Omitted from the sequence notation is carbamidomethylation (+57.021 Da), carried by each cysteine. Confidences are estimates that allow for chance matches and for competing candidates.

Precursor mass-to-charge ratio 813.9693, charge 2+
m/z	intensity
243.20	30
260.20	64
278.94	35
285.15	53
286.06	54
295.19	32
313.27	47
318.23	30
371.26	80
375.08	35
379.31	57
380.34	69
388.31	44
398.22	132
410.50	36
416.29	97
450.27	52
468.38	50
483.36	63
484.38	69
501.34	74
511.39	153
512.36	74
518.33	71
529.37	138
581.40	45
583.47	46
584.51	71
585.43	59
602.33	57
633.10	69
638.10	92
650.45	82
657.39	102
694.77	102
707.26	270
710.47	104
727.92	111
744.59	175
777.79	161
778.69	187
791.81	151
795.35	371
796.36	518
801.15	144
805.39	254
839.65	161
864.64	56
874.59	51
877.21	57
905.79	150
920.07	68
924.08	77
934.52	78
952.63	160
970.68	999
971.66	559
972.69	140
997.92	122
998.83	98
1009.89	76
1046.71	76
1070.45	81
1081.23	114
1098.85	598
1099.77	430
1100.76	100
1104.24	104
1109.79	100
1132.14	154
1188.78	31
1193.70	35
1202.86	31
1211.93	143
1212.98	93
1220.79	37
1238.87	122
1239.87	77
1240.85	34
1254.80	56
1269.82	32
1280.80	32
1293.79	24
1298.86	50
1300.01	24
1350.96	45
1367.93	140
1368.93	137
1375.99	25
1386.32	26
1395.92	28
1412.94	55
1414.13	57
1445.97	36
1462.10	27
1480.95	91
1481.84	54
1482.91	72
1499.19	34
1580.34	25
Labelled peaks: {"260.20": "y2 +LK", "518.33": "y4 +EE", "744.59": "y6 +LL", "970.68": "y8 +PE", "1098.85": "y9 +K", "1211.93": "y10 +I", "1298.86": "y11 +S", "1412.94": "y12 +N", "707.26": "y12++", "416.29": "b4", "529.37": "b5 +I", "657.39": "b6 +K", "1109.79": "b10", "1238.87": "b11 +E", "1367.93": "b12 +E", "1480.95": "b13 +L", "952.63": "y8-H2O", "1280.80": "y11-H2O", "1395.92": "y12-NH3", "398.22": "b4-H2O", "511.39": "b5-H2O", "1220.79": "b11-H2O", "1350.96": "b12-NH3", "388.31": "a4", "805.39": "p-H2O++", "971.66": "y8 13C", "1099.77": "y9 13C", "1212.98": "y10 13C", "1239.87": "b11 13C", "1300.01": "y11 13C", "1368.93": "b12 13C", "1414.13": "y12 13C", "1481.84": "b13 13C"}
Rank 1: ITNSIKPELLEELK (confidence 0.99)
Monoisotopic mass: 1625.9240 Da | Error: +0.0 ppm | Share of listed intensity explained: 50% | Bonds covered: 10 of 13 | Peptide ends: one end was not made by the enzyme | Stretches of unproven order: I1-T2, P7-E8

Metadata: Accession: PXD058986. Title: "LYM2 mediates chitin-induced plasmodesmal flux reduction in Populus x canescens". Organism(s): Populus tremula x Populus alba. Conditions of this sample: strain: INRA 717-1B4; material: leaf; extract: chitin bead affinity pull-down, SDS-PAGE gel slice in-gel tryptic digest. For digestion, trypsin was used. Acquisition was done on LTQ Orbitrap Velos. MS2 resolution: low (0.5 m/z tolerance).